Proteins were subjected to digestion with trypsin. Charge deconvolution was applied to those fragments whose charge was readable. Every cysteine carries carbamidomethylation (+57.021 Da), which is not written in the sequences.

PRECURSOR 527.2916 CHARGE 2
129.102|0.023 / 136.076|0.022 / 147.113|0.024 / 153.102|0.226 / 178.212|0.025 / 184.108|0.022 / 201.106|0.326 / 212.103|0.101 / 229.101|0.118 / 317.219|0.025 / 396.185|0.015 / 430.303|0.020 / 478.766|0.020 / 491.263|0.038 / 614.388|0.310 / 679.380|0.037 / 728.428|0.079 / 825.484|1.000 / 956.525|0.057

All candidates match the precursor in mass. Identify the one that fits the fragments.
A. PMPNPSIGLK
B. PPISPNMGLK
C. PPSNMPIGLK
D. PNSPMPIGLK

A.

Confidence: 99%
Peak assignments:
| m/z | ion |
|---|---|
| 147.113 | y1 |
| 317.219 | y3 |
| 430.303 | y4 |
| 614.388 | y6 |
| 728.428 | y7 |
| 825.484 | y8 |
| 956.525 | y9 |
| 478.766 | y9²⁺ |
| 229.101 | b2 |
| 129.102 | y1-H2O |
| 201.106 | a2 |
| 184.108 | PN-CO internal |
| 212.103 | PN internal |